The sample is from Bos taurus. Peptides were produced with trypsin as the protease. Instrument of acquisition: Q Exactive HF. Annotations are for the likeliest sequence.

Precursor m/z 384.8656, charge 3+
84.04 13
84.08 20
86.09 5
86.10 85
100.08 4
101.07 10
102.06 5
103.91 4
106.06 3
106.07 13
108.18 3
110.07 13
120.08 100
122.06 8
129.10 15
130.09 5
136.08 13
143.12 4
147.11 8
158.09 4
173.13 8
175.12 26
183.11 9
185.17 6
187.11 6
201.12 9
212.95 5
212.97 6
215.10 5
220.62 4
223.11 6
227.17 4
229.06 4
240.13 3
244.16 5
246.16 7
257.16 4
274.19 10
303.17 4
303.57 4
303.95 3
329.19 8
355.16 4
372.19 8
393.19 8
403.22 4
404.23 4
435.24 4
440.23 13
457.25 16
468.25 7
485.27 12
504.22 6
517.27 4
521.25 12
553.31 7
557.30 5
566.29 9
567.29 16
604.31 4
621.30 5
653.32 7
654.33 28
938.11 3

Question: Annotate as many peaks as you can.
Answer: 175.12 y1+ +R | 246.16 y2+ +A | 393.19 y3+ +M[+15.9949] | 521.25 y4+ +Q | 372.19 b3+ +KEN | 485.27 b4+ +I | 158.09 y1-NH3+ | 329.19 y3-CH4SO+ | 457.25 y4-CH4SO+ | 504.22 y4-NH3+ | 240.13 b2-H2O+ | 355.16 b3-NH3+ | 468.25 b4-NH3+ | 84.04 E-H2O immonium | 84.08 K-NH3 immonium | 86.10 L/I immonium | 101.07 Q immonium | 102.06 E immonium | 120.08 F immonium

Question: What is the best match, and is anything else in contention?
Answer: KENIFQM[+15.9949]AR
Reliability: high
Close rivals: none

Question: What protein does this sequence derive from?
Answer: Sorting nexin-27 (SNX27, A5PKA5), residues 525 to 533.

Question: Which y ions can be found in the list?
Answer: y1, y2, y3 and y4.

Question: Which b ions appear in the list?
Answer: b3 and b4.

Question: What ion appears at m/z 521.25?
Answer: That peak, m/z 521.25, is y4+: the last 4 residues (QMAR), charge 1+.